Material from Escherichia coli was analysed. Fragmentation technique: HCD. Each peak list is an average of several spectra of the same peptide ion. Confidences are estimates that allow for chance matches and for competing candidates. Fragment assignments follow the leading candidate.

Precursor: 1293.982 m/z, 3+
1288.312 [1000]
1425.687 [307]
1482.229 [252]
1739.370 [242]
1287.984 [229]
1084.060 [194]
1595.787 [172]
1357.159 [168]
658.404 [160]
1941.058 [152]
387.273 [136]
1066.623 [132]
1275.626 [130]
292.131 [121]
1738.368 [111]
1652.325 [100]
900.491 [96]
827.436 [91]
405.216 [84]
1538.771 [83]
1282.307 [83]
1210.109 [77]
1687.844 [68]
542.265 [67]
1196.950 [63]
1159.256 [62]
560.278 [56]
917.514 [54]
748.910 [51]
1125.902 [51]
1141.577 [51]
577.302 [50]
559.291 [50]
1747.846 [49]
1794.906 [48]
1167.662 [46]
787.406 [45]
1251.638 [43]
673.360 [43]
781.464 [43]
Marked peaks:
292.131  b2+
387.273  y3+
405.216  b3+
542.265  int KYSY
559.291  b5-H2O+
560.278  b5-NH3+
577.302  b5+
658.404  y5+
673.360  b6-NH3+
748.910  y13++
787.406  b7-NH3+
900.491  b8-NH3+
917.514  b8+
1084.060  y18++
1141.577  y19++
1159.256  y29+++
1167.662  b10+
1196.950  y30+++
1210.109  y20++
1275.626  y21++
1287.984  p-H2O+++
1288.312  p-NH3+++
1357.159  y22++
1425.687  y23++
1482.229  y24++
1538.771  y25++
1595.787  y26++
1652.325  y27++
1687.844  y28++
1738.368  y29++
1794.906  y30++
Candidates, best first:
1) QYITALNIIHYMHDKYSYEASLMALHDRDVIR (99%)
Molecular formula: C174H267N47O50S2
Calculated mass: 3878.9236 Da
Explained intensity: 83%
Protein's organism: Escherichia coli